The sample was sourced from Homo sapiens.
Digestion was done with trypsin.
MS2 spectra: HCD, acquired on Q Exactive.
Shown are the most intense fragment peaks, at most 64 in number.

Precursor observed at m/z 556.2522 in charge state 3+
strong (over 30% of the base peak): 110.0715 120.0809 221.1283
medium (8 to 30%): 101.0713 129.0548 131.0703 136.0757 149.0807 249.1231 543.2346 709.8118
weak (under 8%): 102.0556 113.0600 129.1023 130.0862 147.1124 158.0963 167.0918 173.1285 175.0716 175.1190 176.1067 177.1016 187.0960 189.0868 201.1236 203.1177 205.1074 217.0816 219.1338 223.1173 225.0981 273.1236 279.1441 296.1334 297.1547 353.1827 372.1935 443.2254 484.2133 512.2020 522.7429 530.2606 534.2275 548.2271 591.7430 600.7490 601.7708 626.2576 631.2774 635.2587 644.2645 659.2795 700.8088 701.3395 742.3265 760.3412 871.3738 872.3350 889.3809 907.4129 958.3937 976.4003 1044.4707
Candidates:
1. TFSEGTHFTESHSSL | 99%
Chemical formula: C72H103N19O27; Calculated monoisotopic mass: 1665.7271 Da; Mass error: +4.6 ppm; Intensity explained: 54%; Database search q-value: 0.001; Protein: Transcription factor E2-alpha (TCF3, P15923)
Fragment annotation: 102.06: imm. E, 110.07: imm. H, 120.08: imm. F, 175.07: int SS, 189.09: int SE-CO, 201.12: y2-H2O+, 217.08: int SE, 219.13: y2+, 221.13: a2+, 225.10: int SH, 249.12: b2+, 296.13: int GTH, 443.23: y4+, 522.74: y9++, 530.26: y5+, 601.77: y11++, 700.81: y13-H2O++, 709.81: y13++, 742.33: b7-H2O+, 889.38: b8-H2O+, 907.41: y8+, 1044.47: y9+